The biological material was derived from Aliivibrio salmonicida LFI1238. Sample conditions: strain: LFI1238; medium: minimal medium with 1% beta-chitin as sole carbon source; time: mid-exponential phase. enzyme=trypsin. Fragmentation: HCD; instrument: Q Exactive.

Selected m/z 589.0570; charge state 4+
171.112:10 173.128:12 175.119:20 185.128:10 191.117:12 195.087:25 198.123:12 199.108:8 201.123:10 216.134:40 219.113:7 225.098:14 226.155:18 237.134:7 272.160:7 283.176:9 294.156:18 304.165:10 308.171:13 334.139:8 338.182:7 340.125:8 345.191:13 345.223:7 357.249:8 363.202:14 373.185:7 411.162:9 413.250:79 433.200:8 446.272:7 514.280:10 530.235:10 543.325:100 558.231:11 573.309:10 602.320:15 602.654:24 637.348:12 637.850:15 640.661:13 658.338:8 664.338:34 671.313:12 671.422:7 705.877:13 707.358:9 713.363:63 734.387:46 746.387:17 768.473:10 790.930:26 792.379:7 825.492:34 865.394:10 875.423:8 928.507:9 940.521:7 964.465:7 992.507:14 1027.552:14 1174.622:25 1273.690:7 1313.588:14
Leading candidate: SKFADSHLGHVFSDGPKPTGLR
Probability correct: 0.99
Theoretical neutral mass: 2352.1975 Da; Explained intensity: 81%; Bonds covered: 19 of 21; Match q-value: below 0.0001; Source protein: Multifunctional fusion protein (msrA, B6EQ87); Residues: 328-349
Annotated peaks:
* 175.119 = y1
* 345.223 = y3
* 446.272 = y4
* 543.325 = y5
* 671.422 = y6
* 768.473 = y7
* 825.492 = y8
* 413.250 = y8²⁺
* 940.521 = y9
* 1027.552 = y10
* 514.280 = y10²⁺
* 1174.622 = y11
* 1273.690 = y12
* 637.348 = y12²⁺
* 705.877 = y13²⁺
* 734.387 = y14²⁺
* 790.930 = y15²⁺
* 573.309 = y16³⁺
* 602.320 = y17³⁺
* 640.661 = y18³⁺
* 664.338 = y19³⁺
* 713.363 = y20³⁺
* 216.134 = b2
* 363.202 = b3
* 198.123 = b2-H2O
* 199.108 = b2-NH3
* 345.191 = b3-H2O
* 171.112 = internal LG
* 191.117 = internal FA-CO
* 195.087 = internal GH
* 219.113 = internal FA
* 225.098 = internal SH
* 226.155 = internal PK
* 237.134 = internal HV
* 272.160 = internal TGL
* 283.176 = internal GPK
* 294.156 = internal GHV
* 308.171 = internal HLG
* 334.139 = internal FAD
* 338.182 = internal SHL
* 340.125 = internal DSH
* 411.162 = internal ADSH
* 602.654 = y17³⁺ iso1
* 637.850 = y12²⁺ iso1